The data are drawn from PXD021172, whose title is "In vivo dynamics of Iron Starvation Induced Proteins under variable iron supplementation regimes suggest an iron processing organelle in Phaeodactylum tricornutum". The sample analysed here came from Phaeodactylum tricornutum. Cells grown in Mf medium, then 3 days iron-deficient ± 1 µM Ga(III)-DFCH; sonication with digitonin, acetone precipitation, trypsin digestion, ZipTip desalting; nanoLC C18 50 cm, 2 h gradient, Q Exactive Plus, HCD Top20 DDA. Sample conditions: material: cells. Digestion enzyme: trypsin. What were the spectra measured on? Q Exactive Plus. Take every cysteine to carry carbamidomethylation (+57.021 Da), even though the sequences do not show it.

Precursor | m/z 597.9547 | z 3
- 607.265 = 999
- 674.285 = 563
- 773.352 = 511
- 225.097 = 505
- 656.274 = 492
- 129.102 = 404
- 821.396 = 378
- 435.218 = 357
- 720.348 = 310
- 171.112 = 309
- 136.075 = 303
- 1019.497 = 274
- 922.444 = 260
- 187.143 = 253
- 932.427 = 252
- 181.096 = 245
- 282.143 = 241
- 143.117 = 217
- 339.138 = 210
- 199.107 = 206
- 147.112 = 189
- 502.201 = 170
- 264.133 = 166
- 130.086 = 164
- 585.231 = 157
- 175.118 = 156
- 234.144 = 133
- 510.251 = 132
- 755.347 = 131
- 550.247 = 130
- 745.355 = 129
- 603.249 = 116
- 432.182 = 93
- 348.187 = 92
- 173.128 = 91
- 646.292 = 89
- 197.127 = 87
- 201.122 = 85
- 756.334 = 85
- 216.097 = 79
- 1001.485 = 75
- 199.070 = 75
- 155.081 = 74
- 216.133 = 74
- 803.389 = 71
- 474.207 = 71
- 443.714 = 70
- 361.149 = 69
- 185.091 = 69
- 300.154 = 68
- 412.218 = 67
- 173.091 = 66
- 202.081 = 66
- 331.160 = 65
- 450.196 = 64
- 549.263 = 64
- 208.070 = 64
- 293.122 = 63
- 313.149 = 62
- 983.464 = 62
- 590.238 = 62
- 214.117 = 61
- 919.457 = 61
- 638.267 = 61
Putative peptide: SHNYTAVPTTIGDSNSK (99%)
PTMs: none
Mass error: -0.7 ppm
Share of listed intensity explained: 81%
Bond coverage: 15 of 16
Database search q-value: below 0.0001
Source protein: 1,3-beta-glucan synthase (BGS1, B7FQP6)
Residues: 222-238
Observed mass: 1790.842 Da
Assignments: y1-H2O = 129.102; y1-NH3 = 130.086; immonium Y = 136.075; int AV-CO = 143.117; y1 = 147.112; int TA-H2O = 155.081; int AV = 171.112; int TA = 173.091; int PT-H2O = 181.096; int VP = 197.127; int PT = 199.107; int SN = 202.081; y2-H2O = 216.133; b2 = 225.097; y2 = 234.144; int PTT-H2O = 282.143; b5-H2O^2+ = 293.122; int PTT = 300.154; y3-NH3 = 331.160; b3 = 339.138; y3 = 348.187; y4 = 435.218; int NYTA = 450.196; a4 = 474.207; b4 = 502.201; y10^2+ = 510.251; y5 = 550.247; y6-NH3 = 590.238; b5 = 603.249; y6 = 607.265; a6 = 646.292; b6-H2O = 656.274; b6 = 674.285; y7 = 720.348; a7 = 745.355; b7-H2O = 755.347; b7-NH3 = 756.334; b7 = 773.352; y8-H2O = 803.389; y8 = 821.396; y9 = 922.444; y10-H2O = 1001.485; y10 = 1019.497